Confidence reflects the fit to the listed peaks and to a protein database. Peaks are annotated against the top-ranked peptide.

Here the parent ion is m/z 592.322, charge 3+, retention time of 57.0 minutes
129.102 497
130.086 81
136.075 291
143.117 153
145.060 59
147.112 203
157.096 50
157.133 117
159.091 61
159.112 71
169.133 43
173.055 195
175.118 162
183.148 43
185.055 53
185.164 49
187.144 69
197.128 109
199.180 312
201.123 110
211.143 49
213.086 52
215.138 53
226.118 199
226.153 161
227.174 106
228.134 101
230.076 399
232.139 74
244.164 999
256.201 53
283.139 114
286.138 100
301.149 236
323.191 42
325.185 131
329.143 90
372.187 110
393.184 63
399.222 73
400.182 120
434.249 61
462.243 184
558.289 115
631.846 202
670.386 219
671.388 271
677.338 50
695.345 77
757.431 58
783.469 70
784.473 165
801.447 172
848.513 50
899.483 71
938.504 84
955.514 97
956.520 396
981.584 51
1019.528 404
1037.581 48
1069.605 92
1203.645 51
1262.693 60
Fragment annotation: [(147.112, "y1 +K"), (244.164, "y2 +P"), (801.447, "y7"), (938.504, "y8 +H"), (1037.581, "y9 +V"), (1262.693, "y11 +PQ"), (631.846, "y11 2+"), (173.055, "b2 +DG"), (230.076, "b3 +G"), (329.143, "b4 +V"), (400.182, "b5 +A"), (129.102, "y1-H2O"), (130.086, "y1-NH3"), (226.153, "y2-H2O"), (145.060, "a2"), (301.149, "a4"), (372.187, "a5"), (228.134, "int. GVA"), (325.185, "int. PQV"), (462.243, "int. PQVH"), (558.289, "int. PVVFD")]
Likeliest peptide: DGGVAIPQVHPVVFDPK
Est. probability: 99%
Runners-up: none found
Mods: none | Cleavages seen: 10 of 16 | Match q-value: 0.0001 | Source protein: Carbonic anhydrase (ptca2, Q5W8G5)

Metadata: Organism(s): Phaeodactylum tricornutum. Recorded for this sample: material: cells. Digestion of the proteins employed trypsin. What were the spectra measured on? Q Exactive Plus.